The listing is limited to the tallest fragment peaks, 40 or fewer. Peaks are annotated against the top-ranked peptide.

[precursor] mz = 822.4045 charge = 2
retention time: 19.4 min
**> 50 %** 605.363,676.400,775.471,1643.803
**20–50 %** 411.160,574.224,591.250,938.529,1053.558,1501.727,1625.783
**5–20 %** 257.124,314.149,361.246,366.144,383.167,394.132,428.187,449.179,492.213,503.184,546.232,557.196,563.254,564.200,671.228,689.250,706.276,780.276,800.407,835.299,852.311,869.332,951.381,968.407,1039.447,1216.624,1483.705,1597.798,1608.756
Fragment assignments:
y3 +TIK 361.25
y5 +PF 605.36
y6 +A 676.40
y7 +V 775.47
y8 +Y 938.53
y9 +D 1053.56
y10 +Y 1216.62
y13 +NGN 1501.73
b3 +AAN 257.12
b4 +G 314.15
b5 +N 428.19
b6 +Y 591.25
b7 +D 706.28
b8 +Y 869.33
b9 +V 968.41
b10 +A 1039.45
y13-H2O 1483.71
b5-NH3 411.16
b6-NH3 574.22
b7-NH3 689.25
b8-NH3 852.31
b9-NH3 951.38
a6 563.25
p 1643.80
internal-NGNY 449.18
Top candidate: AANGNYDYVAPFTIK
Match confidence: confident
Also possible: none found
Mods: none | Precursor error: -2.8 ppm | Share of listed intensity explained: 81% | Bond coverage: 10 of 14 | From protein: DUF4870 domain-containing protein (Amuc_2134, B2UPR5) | Position in protein: 116-130 | Order taken from the database: P11-F12, T13-K15

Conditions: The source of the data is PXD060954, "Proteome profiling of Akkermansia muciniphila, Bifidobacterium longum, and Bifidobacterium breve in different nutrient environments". Sample from Akkermansia muciniphila ATCC BAA-835. Proteins were subjected to digestion with trypsin. MS instrument: timsTOF Pro.